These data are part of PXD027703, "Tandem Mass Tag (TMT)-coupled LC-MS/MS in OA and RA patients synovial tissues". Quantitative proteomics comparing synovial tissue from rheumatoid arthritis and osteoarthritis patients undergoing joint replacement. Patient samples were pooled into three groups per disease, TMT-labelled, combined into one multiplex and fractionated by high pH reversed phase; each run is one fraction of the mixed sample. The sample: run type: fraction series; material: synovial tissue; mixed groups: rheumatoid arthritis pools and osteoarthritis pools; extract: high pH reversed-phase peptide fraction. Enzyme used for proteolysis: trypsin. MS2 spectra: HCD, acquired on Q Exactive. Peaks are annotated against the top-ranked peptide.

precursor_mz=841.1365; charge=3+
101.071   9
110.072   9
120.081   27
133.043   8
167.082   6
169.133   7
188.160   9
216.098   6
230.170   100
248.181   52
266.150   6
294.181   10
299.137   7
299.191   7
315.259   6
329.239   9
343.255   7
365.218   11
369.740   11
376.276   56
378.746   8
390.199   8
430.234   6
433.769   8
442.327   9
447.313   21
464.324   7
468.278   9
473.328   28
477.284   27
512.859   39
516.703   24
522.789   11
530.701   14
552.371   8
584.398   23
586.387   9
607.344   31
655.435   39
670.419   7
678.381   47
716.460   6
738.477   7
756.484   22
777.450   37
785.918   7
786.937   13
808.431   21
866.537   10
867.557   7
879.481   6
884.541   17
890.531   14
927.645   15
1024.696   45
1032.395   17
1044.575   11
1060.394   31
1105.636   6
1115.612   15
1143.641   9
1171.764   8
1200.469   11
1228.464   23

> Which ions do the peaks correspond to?
cleaved tag at 230.170 | y1 at 376.276 | y4 at 678.381 | b5 at 655.435 | y5 at 777.450 | y3 at 607.344 | b4 at 584.398 | b6 at 756.484 | y2 at 447.313 | b7 at 884.541 | b9 at 1115.612 | y6 at 890.531 | b8 at 1044.575 | b7-H2O at 866.537 | Imm-Q at 101.071 | b1 at 329.239 | b2 at 442.327 | Imm-C(cam) at 133.043 | b6-H2O at 738.477 | int(TSQL) at 430.234

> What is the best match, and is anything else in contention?
[TMT6plex]-VIAAATQC[Carbamidomethyl]ALSTSQLVAC[Carbamidomethyl]AK[TMT6plex]
Probability correct: 0.99
Also possible: none

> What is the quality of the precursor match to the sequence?
The m/z should be 841.1343 in theory, so the error is +2.7 ppm.

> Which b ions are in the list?
b1, b2, b4, b5, b6, b7, b8 and b9.